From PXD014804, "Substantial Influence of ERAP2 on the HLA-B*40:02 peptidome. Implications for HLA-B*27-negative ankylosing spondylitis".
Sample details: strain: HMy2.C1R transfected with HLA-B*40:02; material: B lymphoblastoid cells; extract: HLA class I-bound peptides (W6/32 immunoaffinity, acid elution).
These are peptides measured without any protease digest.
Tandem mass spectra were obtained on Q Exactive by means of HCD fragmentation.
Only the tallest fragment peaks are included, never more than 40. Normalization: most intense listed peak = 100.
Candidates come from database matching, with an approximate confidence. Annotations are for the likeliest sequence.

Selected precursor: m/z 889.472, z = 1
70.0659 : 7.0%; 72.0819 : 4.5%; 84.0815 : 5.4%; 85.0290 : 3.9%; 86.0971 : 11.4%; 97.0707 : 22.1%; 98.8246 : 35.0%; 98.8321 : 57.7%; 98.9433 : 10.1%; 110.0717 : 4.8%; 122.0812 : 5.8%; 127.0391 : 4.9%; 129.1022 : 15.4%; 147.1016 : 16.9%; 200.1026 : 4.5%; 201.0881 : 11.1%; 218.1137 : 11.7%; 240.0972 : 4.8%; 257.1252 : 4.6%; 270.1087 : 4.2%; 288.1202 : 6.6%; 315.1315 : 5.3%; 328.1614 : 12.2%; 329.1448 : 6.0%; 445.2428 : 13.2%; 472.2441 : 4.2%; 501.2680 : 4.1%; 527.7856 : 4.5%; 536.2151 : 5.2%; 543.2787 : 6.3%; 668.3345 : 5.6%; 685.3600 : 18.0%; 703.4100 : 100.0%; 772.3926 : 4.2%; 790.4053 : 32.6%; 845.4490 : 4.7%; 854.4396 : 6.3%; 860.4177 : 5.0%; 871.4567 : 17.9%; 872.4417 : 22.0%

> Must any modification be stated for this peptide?
None.

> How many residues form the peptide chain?
It contains 9 residues.

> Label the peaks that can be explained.
72.0819 immonium V
86.0971 immonium L/I
315.1315 b(4)+
445.2428 y(4)-NH3+
668.3345 b(7)-NH3+
685.3600 b(7)+
703.4100 y(7)+
772.3926 b(8)+
871.4567 p-H2O+
872.4417 p-NH3+

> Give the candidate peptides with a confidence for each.
GEAGITRSV (0.98)